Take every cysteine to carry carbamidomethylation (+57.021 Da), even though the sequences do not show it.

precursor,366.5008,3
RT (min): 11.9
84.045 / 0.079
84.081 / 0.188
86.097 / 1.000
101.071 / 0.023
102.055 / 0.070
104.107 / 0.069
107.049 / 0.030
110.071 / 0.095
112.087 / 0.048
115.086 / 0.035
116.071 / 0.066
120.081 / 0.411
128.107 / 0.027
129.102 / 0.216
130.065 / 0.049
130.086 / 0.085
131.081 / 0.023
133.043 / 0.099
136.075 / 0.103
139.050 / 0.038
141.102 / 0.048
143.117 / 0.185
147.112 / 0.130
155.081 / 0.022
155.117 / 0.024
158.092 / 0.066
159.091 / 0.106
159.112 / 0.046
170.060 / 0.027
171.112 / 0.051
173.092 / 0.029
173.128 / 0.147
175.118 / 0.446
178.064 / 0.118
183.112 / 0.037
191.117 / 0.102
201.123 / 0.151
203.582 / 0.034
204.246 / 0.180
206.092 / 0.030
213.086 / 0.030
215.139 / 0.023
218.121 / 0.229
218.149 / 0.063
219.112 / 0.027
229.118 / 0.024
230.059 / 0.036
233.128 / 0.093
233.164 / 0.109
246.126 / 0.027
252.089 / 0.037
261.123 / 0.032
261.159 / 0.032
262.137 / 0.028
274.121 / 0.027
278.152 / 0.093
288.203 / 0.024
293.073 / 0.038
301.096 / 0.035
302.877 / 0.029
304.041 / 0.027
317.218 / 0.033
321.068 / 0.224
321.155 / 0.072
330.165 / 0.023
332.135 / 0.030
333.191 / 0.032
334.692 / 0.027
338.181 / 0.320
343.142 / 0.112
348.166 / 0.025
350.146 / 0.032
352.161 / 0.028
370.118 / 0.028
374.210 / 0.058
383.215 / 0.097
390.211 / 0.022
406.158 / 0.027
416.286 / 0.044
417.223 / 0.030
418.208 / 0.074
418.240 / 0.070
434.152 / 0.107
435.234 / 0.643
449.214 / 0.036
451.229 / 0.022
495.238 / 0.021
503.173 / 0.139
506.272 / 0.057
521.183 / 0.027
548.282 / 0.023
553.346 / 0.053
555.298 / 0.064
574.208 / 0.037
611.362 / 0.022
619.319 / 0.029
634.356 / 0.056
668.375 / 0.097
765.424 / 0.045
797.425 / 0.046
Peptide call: CCISAAPYR (prob. 99%)
Mass error: +1.1 ppm; Matched intensity: 49%; Backbone bonds with an ion: 7 of 8; Neutral mass: 1096.481 Da; Residues the ladder does not order: none
Peak identities: immonium L/I at 86.097, immonium R-17 at 112.087, a1 at 133.043, immonium Y at 136.075, y1-17 at 158.092, int(IS-28) at 173.128, y1 at 175.118, int(IS-18) at 183.112, int(IS) at 201.123, y3^2 at 218.121, int(PY-28) at 233.128, int(CI-28) at 246.126, int(PY) at 261.123, int(CI) at 274.121, a2 at 293.073, b2 at 321.068, y2-17 at 321.155, y2 at 338.181, a3 at 406.158, y3-18 at 417.223, y3-17 at 418.208, b3 at 434.152, y3 at 435.234, b4-18 at 503.173, y4 at 506.272, b4 at 521.183, b5-18 at 574.208

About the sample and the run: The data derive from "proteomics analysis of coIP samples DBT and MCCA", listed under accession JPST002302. This one is from Mus musculus. The sample: treatment: anti-MCCA antibody pull-down. Enzymatic digestion was performed using trypsin. Instrument = Q Exactive; fragmentation = HCD.